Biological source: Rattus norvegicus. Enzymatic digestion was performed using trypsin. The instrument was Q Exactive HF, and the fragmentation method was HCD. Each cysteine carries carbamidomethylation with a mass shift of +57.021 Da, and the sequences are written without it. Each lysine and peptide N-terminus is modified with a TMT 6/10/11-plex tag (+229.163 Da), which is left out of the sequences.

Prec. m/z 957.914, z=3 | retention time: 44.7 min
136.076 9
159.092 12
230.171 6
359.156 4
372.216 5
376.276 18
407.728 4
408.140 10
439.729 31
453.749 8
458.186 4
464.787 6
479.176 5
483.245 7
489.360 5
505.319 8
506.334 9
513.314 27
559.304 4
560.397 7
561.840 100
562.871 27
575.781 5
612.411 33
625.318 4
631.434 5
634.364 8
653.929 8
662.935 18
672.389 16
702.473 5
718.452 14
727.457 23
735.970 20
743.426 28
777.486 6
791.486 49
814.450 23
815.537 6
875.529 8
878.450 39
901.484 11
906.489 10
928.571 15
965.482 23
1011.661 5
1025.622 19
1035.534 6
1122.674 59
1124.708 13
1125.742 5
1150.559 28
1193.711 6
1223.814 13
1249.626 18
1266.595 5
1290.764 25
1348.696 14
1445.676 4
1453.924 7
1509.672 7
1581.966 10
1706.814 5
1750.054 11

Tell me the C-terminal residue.
K = lysine.

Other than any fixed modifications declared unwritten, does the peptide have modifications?
Nope.

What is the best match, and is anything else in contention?
KVEPVLVTEQPAPPPEAAALK [99%]

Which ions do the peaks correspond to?
230.171,intact tag
359.156,TEQ internal
376.276,y1
464.787,y7++
489.360,y2
506.334,b5++
513.314,y8++
560.397,y3
561.840,y9++
562.871,b6++
612.411,b7++
631.434,y4
653.929,b8-H2O++
662.935,b8++
702.473,y5
718.452,b9-H2O++
727.457,b9++
791.486,b10++
815.537,b3
875.529,b12++
928.571,y7
1011.661,b5
1025.622,y8
1122.674,y9
1193.711,y10
1223.814,b7
1290.764,y11
1581.966,b10
1750.054,b12

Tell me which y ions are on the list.
y1, y2, y3, y4, y5, y7, y8, y9, y10 and y11.

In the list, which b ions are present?
b3, b5, b6, b7, b8, b9, b10 and b12.